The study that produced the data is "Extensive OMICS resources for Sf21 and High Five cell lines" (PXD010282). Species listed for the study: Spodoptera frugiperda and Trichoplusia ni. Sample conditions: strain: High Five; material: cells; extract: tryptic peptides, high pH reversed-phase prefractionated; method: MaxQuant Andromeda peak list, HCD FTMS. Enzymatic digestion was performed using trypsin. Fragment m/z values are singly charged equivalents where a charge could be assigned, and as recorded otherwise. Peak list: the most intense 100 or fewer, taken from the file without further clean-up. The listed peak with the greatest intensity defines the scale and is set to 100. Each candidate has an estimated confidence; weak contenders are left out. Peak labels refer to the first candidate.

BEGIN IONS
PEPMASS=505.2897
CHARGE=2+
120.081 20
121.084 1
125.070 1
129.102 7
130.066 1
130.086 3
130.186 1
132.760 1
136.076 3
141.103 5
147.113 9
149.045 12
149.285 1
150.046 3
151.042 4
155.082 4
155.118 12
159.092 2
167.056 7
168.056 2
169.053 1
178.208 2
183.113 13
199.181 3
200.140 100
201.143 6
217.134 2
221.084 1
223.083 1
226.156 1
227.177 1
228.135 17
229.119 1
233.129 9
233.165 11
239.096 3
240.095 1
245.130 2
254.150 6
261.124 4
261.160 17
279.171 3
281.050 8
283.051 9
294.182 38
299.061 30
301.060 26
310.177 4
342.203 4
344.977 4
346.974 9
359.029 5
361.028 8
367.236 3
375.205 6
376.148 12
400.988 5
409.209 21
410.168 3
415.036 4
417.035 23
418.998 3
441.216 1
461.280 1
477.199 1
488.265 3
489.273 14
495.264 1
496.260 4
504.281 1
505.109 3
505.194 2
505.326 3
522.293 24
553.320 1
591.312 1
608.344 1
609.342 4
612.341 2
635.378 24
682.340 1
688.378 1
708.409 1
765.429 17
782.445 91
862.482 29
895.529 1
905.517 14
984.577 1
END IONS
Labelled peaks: 147.113 y1, 294.182 y2, 409.209 y3, 522.293 y4, 635.378 y5, 782.445 y6, 895.529 y7, 228.135 b2, 375.205 b3, 129.102 y1-H2O, 130.086 y1-NH3, 504.281 y4-H2O, 200.140 a2, 199.181 int LI-CO, 227.177 int LI, 229.119 int ID, 233.165 int IF-CO, 261.160 int IF, 342.203 int LID, 489.273 int FLID, 120.081 Imm-F, 121.084 Imm-F M+1, 201.143 a2 M+1
Hits:
1. NIFLIDFK | high
Modifications: none
Chemical formula: C50H76N10O12
Calculated mass: 1008.5644 Da
Mass error: +0.4 ppm
Precursor neutral mass: 1008.565 Da
Order not shown by the fragments: none